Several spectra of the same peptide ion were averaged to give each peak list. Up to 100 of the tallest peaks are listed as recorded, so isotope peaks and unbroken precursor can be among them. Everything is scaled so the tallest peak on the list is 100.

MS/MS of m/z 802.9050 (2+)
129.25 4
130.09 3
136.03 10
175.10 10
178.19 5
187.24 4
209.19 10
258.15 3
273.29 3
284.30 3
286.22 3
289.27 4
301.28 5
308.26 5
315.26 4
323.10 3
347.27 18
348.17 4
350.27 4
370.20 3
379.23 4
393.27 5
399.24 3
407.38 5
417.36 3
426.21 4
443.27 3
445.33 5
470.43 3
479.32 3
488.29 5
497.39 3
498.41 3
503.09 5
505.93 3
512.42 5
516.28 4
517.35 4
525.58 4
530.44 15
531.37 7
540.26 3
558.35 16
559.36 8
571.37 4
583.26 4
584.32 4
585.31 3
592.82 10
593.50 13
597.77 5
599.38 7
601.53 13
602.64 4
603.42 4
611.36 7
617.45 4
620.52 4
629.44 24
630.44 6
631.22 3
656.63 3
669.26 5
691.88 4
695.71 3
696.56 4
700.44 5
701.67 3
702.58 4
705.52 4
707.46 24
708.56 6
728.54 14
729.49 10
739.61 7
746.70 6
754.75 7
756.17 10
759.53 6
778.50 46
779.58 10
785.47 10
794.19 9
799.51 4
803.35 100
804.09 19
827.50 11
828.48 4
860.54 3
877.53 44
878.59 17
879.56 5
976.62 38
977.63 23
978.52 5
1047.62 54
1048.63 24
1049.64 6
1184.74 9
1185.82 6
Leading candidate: LGSYHAVVASSADTAR
Confidence: 99%
Lower-ranked matches: none in contention
Modifications: none
Formula: C68H109N21O24
Theoretical neutral mass: 1603.7954 Da
Bond coverage: 11 of 15
From protein: Trimethyltridecatetraene synthase (CYP92C6, A0A1D6F9Y9)
Position in protein: 73-88
Peak assignments: imm(Y) (136.03), y1 (175.10), b3 (258.15), y3 (347.27), a4 (393.27), y4-NH3 (445.33), y5-NH3 (516.28), a5 (530.44), b5-H2O (540.26), b5 (558.35), y12²⁺ (592.82), y6-NH3 (603.42), b6-H2O (611.36), y6 (620.52), b6 (629.44), b6 13C (630.44), a7 (700.44), y7 (707.46), y7 13C (708.56), b7 (728.54), y15²⁺ (746.70), y8 (778.50), y8 13C (779.58), precursor-H2O²⁺ (794.19), a8 (799.51), b8 (827.50), b8 13C (828.48), y9-NH3 (860.54), y9 (877.53), y9 13C (878.59), y10 (976.62), y10 13C (977.63), y11 (1047.62), y11 13C (1048.63), y12 (1184.74), y12 13C (1185.82)

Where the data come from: The biological source of the sample is Zea mays. Fragmented by HCD. Fragments were measured at unit resolution, so match them within 0.5 m/z.